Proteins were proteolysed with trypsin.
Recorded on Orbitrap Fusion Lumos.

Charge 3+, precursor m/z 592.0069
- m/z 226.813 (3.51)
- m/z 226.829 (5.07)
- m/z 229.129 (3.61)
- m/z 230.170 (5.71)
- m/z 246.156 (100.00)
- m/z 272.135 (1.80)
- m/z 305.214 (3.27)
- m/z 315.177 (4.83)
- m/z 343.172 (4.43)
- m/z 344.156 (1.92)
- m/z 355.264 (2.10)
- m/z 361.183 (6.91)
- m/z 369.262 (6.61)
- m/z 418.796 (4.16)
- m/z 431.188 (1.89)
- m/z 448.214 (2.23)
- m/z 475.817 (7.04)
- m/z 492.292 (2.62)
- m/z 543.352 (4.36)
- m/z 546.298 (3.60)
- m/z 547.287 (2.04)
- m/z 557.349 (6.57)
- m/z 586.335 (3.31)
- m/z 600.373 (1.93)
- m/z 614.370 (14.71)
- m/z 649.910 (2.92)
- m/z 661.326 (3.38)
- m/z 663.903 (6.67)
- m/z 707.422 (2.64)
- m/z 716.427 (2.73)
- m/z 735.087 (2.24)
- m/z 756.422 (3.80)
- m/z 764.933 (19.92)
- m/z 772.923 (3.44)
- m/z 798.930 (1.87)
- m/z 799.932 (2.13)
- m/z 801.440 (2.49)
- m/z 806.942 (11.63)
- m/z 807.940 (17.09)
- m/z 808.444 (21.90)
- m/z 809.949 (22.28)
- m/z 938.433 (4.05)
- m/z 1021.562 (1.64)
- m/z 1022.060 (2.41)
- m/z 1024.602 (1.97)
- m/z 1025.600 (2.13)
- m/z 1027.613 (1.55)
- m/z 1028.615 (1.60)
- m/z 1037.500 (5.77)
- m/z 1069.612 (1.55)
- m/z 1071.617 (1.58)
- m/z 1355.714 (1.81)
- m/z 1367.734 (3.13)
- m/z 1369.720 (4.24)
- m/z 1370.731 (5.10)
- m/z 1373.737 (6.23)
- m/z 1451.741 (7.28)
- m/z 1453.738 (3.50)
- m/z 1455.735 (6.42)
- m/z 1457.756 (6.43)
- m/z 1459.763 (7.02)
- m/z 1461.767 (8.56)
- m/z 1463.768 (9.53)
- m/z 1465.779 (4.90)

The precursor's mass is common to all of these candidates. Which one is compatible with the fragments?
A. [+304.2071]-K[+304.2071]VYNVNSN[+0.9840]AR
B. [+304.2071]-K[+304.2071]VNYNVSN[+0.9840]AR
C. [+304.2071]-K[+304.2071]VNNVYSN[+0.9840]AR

The answer is B, [+304.2071]-K[+304.2071]VNYNVSN[+0.9840]AR. Matched ions (b and y): 12 for A, 15 for B and 11 for C.

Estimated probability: 99%
Peak annotations:
- y2, 246.156
- y3, 361.183
- y4, 448.214
- y5, 547.287
- y6, 661.326
- y8, 938.433
- y9, 1037.500
- b1++, 369.262
- b2++, 418.796
- b3++, 475.817
- b4++, 557.349
- b5++, 614.370
- b6++, 663.903
- b7++, 707.422
- b8++, 764.933
- y2-NH3, 229.129
- y3-H2O, 343.172
- y3-NH3, 344.156
- y4-NH3, 431.188
- b8-NH3++, 756.422
- precursor-NH3+++, 586.335
- cleaved tag, 305.214